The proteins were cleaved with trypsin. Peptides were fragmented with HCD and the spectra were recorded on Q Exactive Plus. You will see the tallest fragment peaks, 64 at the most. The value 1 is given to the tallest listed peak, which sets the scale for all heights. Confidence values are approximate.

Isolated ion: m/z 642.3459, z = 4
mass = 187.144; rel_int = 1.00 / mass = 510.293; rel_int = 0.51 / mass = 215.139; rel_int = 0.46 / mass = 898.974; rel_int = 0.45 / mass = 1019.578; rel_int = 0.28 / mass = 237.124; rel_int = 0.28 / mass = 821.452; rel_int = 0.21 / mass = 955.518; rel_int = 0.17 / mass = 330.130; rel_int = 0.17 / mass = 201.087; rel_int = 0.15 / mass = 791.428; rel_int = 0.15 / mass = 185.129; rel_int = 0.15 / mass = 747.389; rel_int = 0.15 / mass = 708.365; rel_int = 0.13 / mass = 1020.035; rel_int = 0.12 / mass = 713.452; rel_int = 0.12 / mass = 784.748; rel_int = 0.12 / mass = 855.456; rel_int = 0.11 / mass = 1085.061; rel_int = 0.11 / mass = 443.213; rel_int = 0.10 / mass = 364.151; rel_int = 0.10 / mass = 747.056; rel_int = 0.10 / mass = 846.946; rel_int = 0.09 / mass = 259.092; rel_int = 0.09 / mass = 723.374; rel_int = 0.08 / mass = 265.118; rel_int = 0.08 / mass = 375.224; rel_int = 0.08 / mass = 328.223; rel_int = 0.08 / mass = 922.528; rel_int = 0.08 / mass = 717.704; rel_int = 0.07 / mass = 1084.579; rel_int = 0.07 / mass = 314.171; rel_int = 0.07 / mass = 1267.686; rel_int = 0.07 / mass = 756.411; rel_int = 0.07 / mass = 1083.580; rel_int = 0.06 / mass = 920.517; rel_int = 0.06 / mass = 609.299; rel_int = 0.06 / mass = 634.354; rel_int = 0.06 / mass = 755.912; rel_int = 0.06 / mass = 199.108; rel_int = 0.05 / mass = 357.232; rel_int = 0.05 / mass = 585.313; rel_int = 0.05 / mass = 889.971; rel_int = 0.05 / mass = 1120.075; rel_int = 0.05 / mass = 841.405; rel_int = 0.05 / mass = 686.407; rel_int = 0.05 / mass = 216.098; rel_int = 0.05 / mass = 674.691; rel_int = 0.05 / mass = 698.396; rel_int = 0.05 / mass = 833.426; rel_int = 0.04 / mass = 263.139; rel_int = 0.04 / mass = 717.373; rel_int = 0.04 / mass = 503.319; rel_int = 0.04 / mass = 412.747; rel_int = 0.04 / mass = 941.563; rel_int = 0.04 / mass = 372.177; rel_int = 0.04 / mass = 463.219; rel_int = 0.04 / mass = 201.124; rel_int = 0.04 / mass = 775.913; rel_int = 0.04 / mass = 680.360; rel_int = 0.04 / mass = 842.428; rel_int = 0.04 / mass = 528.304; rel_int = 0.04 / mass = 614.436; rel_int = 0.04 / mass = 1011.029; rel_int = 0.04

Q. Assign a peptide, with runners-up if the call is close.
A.
- TLLAEEISQADKPQAEEPLKKDI, very strong

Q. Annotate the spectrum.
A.
ion	m/z
y3	375.224
y4	503.319
y6	713.452
y6++	357.232
y11	1267.686
y11++	634.354
y12++	698.396
y13++	755.912
y14++	791.428
y15++	855.456
y16++	898.974
y17++	955.518
y18++	1020.035
y18+++	680.360
y19+++	723.374
y20++	1120.075
y20+++	747.056
y21+++	784.748
b2	215.139
b3	328.223
b5	528.304
y7-H2O++	412.747
y13-NH3++	747.389
y15-NH3++	846.946
y16-H2O++	889.971
y18-H2O++	1011.029
b5-H2O	510.293
a2	187.144
int LA	185.129
int AE	201.087
int IS	201.124
int SQ	216.098
int EE	259.092
int LAE	314.171
int AEE	330.130
int EEI	372.177
int LAEE	443.213
y13++ isotope	756.411

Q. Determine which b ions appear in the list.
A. b2, b3 and b5.

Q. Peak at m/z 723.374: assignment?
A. Peak m/z 723.374 -> y19+++: the last 19 residues (EEISQADKPQAEEPLKKDI), charge 3+.

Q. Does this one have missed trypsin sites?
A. It contains 2, located after K20 and K21.

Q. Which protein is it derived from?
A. SD02518p (CG10355, Q8T9G2), residues 405 to 427 (other genes whose proteins hold it: 1).